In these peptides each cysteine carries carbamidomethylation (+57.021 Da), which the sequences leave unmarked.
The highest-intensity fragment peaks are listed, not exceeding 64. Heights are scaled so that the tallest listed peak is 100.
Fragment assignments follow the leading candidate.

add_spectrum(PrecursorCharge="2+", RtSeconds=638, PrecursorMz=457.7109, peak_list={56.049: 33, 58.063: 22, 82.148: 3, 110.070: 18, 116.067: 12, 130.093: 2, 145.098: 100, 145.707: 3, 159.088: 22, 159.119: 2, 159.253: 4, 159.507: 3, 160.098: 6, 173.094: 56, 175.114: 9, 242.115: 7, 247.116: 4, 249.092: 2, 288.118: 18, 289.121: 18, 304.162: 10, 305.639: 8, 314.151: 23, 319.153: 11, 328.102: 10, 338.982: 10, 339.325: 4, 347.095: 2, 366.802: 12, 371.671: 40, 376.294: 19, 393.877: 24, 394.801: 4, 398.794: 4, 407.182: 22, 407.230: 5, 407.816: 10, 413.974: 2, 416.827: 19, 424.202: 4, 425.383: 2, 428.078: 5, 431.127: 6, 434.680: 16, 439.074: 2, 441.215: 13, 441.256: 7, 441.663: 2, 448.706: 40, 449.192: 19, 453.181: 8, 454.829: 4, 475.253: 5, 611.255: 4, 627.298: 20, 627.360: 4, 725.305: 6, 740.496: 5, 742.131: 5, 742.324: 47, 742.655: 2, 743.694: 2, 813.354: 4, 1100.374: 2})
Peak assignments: Imm-H 110.070 | a2 145.098 | b2 173.094 | b3 288.118 | y2 304.162 | y4-NH3++ 305.639 | y4++ 314.151 | y5++ 371.671 | y6++ 407.182 | y3-NH3 424.202 | y3 441.215 | parent-H2O++ 448.706 | parent-NH3++ 449.192 | b5 611.255 | y4 627.298 | y5-NH3 725.305 | y5 742.324 | y6 813.354
Best candidate: TADWHER
Confidence: 99%
PTMs: none | Calculated monoisotopic mass: 913.4042 Da | Precursor mass error: +3.3 ppm | Cleavages seen: 5 of 6 | Observed mass: 913.407 Da | Order taken from the database: E6-R7

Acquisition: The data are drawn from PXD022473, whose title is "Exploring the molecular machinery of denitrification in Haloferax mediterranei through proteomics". The analysed material came from Haloferax mediterranei ATCC 33500. Recorded for this sample: strain: R-4 (ATCC 33500); material: membrane fraction (detergent micelles); genotype: wild type; treatment: anaerobic with 50 mM nitrate (denitrifying); time: 6 days anaerobic incubation; medium: 20% salt water with 0.5% yeast extract; extract: Triton X-100 solubilised membrane proteins; method: reversed-phase peptide LC, positive ESI QTOF, Auto MS/MS. The protease used was trypsin. Fragmentation type: CID.